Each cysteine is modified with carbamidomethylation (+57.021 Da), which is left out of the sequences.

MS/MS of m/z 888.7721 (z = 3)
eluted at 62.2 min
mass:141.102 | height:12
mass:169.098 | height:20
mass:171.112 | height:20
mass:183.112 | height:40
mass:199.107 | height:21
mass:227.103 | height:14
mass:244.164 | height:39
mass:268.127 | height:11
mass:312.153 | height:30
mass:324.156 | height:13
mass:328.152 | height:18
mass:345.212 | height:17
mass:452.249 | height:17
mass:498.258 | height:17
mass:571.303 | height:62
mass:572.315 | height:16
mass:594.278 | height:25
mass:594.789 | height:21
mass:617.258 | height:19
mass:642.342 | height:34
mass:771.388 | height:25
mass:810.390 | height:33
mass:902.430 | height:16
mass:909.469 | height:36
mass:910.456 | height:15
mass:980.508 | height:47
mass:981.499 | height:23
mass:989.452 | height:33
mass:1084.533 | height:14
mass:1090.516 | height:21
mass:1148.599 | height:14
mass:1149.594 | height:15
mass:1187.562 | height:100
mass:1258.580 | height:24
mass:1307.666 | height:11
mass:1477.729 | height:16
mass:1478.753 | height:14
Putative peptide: VTEPAPPEKAESAVAPTSMEAPETPK, 99%
Mods: none
Calculated mass: 2663.3000 Da
Error: -2.1 ppm
From protein: Myosin-binding protein C, cardiac-type (Mybpc3, P56741)
Protein positions: 94-119
Protein's organism: Rattus norvegicus
Fragment matches: 141.10: int. PA-28 | 169.10: int. PA | 171.11: int. AV | 183.11: b2-18 | 199.11: int. PT | 227.10: int. EP | 244.16: y2 | 312.15: b3-18 | 324.16: int. PPE | 345.21: y3 | 452.25: int. PPEK | 498.26: b5 | 571.30: y5 | 594.28: y11(2+) | 617.26: int. PTSMEA | 642.34: y6 | 771.39: y7 | 902.43: y8 | 989.45: y9 | 1090.52: y10 | 1149.59: b11 | 1187.56: y11 | 1258.58: y12 | 1307.67: b13 | 1477.73: b15

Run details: This sample is of Rattus norvegicus origin. The digest was prepared with trypsin. Analysis was carried out on Q Exactive.